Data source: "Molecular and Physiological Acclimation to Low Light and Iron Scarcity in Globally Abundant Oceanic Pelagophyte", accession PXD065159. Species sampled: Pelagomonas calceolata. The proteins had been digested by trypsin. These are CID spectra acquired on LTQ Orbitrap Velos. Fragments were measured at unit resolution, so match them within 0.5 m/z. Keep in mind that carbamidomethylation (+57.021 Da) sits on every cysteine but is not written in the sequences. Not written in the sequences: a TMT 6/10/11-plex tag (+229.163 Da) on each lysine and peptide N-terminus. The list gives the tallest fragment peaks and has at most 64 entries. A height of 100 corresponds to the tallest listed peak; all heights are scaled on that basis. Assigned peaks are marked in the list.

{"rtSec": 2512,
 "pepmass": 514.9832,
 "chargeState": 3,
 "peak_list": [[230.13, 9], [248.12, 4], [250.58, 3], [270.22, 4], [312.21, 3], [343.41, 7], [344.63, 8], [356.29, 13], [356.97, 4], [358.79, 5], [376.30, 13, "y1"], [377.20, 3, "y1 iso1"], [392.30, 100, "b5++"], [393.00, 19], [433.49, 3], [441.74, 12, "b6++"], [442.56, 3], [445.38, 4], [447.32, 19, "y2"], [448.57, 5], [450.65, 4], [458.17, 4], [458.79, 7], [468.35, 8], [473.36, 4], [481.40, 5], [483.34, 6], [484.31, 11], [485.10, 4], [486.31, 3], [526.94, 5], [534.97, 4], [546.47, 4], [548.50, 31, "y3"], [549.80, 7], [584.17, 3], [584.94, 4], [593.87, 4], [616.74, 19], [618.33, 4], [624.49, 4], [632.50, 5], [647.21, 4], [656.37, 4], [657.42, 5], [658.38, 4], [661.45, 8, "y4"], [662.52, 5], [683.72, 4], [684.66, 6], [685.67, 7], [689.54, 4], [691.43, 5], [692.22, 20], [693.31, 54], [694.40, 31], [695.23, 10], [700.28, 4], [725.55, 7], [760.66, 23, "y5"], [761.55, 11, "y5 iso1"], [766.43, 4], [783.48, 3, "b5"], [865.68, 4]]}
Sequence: NRPADVITAK, 99%
Molecular formula: C62[13C]8H121N17[15N]2O19
Order not fixed by the main ion series: N1-D5